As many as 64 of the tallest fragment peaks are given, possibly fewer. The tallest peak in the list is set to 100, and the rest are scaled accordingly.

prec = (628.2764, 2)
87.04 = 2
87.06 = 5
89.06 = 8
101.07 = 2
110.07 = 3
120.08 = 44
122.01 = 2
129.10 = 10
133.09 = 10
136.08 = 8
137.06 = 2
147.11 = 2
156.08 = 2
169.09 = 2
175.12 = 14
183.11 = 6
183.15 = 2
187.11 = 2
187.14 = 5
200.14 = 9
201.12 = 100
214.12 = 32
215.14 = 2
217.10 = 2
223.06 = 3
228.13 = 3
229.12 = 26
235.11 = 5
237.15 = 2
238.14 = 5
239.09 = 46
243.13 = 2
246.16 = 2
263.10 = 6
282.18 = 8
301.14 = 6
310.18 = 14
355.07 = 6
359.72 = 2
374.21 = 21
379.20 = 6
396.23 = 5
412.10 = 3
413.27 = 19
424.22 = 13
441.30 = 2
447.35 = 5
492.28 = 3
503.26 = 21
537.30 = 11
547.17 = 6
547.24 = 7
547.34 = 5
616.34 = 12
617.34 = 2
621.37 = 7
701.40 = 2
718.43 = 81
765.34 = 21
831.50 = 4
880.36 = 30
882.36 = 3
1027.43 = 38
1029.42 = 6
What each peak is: 175.12 (y1) | 246.16 (y2) | 374.21 (y4) | 503.26 (y5) | 616.34 (y6) | 765.34 (y7) | 880.36 (y8) | 1027.43 (y9) | 229.12 (b2) | 201.12 (a2) | 215.14 (int(LE-CO)) | 235.11 (int(FD-CO)) | 243.13 (int(LE)) | 263.10 (int(FD)) | 412.10 (int(FDC(mmts))) | 120.08 (imm F)
Assignment: DIFDC(mmts)LEGAAR, 0.99
Modifications: methylthio (MMTS) blocking on C5; Formula: C52H82N14O18S2; Calculated monoisotopic mass: 1254.5373 Da; Precursor mass error: +0.8 ppm; Intensity explained: 47%; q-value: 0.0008; Protein: U5 small nuclear ribonucleoprotein TSSC4 (TSSC4, Q9Y5U2); Position in protein: 95-105

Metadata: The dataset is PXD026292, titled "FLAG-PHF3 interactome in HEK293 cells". Sample species: Homo sapiens. Sample details: strain: HEK293T; material: cells (anti-FLAG immunoprecipitate); time: 48 h after transfection. Protease used: trypsin. The spectra come from Q Exactive, and fragmentation was by HCD.